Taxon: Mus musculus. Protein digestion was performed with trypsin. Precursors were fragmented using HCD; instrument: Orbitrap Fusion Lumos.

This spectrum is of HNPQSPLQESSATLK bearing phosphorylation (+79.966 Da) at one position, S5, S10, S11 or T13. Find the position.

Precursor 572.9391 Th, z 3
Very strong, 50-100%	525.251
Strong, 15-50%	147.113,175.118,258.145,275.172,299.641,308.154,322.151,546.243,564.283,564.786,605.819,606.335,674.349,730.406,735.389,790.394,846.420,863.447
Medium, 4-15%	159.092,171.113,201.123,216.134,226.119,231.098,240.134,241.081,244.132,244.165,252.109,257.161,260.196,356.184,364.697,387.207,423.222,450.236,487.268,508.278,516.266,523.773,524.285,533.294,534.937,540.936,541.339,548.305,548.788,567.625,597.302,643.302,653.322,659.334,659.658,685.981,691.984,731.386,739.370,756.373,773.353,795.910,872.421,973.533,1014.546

Answer: S5 (HNPQS(ph)PLQESSATLK). Checked against y7 at 735.389 and y8 at 863.447: S5 fits, no fit for S10. Placement on S5 fits y7 at 735.389 and y8 at 863.447; placement on S11 does not. The fragment evidence, y7 at 735.389 and y8 at 863.447, agrees with S5 but not with T13.

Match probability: 0.99
Assigned peaks: {"147.113": "y1", "252.109": "b2", "260.196": "y2", "322.151": "b6-H3PO4 2+", "423.222": "y8-H2O 2+", "546.243": "b5-H3PO4", "735.389": "y7", "756.373": "b7-H3PO4", "846.420": "y8-NH3", "863.447": "y8"}